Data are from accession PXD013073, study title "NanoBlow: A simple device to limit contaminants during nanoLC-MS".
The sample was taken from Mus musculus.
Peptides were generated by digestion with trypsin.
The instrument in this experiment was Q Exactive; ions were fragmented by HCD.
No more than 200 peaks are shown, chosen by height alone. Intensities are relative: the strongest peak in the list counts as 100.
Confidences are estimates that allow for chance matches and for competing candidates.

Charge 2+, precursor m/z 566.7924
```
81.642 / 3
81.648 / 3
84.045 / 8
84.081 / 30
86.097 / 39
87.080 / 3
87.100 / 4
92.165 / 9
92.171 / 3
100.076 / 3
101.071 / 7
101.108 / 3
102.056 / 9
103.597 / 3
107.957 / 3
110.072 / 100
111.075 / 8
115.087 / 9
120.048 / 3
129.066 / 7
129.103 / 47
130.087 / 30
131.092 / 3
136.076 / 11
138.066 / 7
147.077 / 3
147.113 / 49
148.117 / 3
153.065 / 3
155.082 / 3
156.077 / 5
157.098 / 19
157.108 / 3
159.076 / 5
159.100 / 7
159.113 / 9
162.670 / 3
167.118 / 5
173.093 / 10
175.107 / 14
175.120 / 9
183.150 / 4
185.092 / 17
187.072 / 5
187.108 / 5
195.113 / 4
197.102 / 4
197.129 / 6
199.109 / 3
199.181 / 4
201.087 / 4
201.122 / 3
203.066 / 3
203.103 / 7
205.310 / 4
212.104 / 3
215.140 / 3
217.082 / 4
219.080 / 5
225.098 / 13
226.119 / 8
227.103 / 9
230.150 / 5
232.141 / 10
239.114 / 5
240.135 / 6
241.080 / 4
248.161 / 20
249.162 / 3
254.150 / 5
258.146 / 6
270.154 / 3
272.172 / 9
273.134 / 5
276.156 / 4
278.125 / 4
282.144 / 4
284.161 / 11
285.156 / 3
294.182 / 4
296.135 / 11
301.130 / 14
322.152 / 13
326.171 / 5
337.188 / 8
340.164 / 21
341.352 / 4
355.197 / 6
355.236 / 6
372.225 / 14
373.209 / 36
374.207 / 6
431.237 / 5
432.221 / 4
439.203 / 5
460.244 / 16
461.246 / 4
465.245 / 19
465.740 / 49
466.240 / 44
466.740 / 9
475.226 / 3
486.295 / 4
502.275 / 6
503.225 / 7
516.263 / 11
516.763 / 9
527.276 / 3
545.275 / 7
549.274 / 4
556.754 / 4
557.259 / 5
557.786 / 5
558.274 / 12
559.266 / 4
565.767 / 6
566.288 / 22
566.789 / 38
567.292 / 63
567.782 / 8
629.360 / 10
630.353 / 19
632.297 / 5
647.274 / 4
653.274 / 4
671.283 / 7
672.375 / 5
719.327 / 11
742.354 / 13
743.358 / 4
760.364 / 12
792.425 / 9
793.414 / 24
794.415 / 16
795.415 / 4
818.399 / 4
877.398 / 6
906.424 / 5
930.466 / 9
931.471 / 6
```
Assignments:
- H immonium, 110.07
- y1, 147.11
- y8++, 465.74
- y1-H2O, 129.10
- y8++ isotope, 466.24
- L/I immonium, 86.10
- precursor++, 566.79
- y3, 373.21
- K-NH3 immonium, 84.08
- y1-NH3, 130.09
- y7, 793.41
- b3, 340.16
- y6, 630.35
- b2-H2O, 185.09
- y7 isotope, 794.42
- a2, 175.11
- internal-HY, 301.13
- b3-H2O, 322.15
- b7-H2O, 742.35
- precursor-NH3++, 558.27
- b7, 760.36
- Y immonium, 136.08
- y9++, 516.26
- internal-PQ(+0.98), 227.10
- y8, 930.47
- y9++ isotope, 516.76
- y8++ 2nd isotope, 466.74
- H immonium isotope, 111.08
- b2, 203.10
- b4, 503.23
- y8 isotope, 931.47
- y3-H2O, 355.20
- y2-H2O, 258.15
- internal-TH, 239.11
- precursor-H2O++, 557.79
- internal-HY-CO, 273.13
- y2, 276.16
- b7-H2O isotope, 743.36
- L/I immonium isotope, 87.10
- b6, 647.27
- y7 2nd isotope, 795.42
- y4, 486.30
- K immonium, 101.11
- y1 isotope, 148.12
- internal-PQ(+0.98)-CO, 199.11
- y1-NH3 isotope, 131.09
Best match: TTHYGSLPQ(+0.98)K [near certain, 99%]
Precursor mass error: +12.5 ppm
Share of listed intensity explained: 55%
Source protein: Myelin basic protein (Mbp, P04370)
Position in protein: 196-205
Observed mass: 1131.570 Da
Order not fixed by the main ion series: G5-S6